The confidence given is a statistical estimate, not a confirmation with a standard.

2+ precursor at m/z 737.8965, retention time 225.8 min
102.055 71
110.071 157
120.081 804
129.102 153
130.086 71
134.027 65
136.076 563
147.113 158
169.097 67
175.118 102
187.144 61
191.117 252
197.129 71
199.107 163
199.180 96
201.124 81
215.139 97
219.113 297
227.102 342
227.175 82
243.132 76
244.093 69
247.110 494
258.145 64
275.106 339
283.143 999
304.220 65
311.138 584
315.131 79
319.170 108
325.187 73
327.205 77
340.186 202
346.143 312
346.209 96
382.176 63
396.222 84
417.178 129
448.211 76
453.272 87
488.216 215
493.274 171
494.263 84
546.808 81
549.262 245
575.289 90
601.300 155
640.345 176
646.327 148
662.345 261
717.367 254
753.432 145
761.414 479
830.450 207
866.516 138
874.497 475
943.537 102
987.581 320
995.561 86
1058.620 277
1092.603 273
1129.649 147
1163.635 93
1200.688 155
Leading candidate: C(+58.01)LAAALIVLTESGR, probability 90%
Calculated monoisotopic mass: 1473.7861 Da
Precursor error: -5.2 ppm
Share of listed intensity explained: 36%
Bond coverage: 11 of 13
Measured neutral mass: 1473.778 Da
Matched peaks: y1 175.118 | y3 319.170 | y4 448.211 | y5 549.262 | y6 662.345 | y7 761.414 | y8 874.497 | y9 987.581 | y10 1058.620 | y11 1129.649 | y12 1200.688 | b2 275.106 | b3 346.143 | b4 417.178 | b5 488.216 | b6 601.300 | a1 134.027 | a2 247.110 | LAAA internal 327.205 | E immonium 102.055

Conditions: Organisms in this study: Callithrix jacchus and Mus musculus. Experimental condition: health: normal; time: adult; extract: postsynaptic density fraction. The protein sample was treated with trypsin for digestion. Instrument: Q Exactive HF-X; fragmentation: HCD.